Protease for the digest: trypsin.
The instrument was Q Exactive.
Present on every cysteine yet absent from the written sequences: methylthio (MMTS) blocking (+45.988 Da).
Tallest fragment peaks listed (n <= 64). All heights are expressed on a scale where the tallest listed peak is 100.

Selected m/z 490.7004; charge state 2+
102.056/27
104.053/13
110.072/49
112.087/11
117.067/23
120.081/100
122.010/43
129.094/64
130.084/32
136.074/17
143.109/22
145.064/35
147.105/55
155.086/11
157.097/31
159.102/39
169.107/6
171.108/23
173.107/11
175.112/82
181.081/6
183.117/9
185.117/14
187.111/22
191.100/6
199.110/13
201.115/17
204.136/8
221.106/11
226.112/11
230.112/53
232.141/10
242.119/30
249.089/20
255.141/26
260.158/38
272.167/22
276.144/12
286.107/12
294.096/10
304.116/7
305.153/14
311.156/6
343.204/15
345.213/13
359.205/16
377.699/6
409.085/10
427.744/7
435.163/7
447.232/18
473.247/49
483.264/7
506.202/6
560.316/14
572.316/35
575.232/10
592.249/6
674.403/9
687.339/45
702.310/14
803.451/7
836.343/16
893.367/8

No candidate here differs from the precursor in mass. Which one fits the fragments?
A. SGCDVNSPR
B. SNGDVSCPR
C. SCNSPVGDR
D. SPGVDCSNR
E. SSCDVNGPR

Answer: A
Compare the matched b and y ions: 8 for A, 2 for B, 1 for C, 1 for D and 2 for E.

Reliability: very high, 99%
Fragment matches:
473.25,y4
687.34,y6
572.32,y5
255.14,y2-NH3
117.07,a2
272.17,y2
359.21,y3
836.34,y7
112.09,Imm-R-NH3
409.09,b4
893.37,y8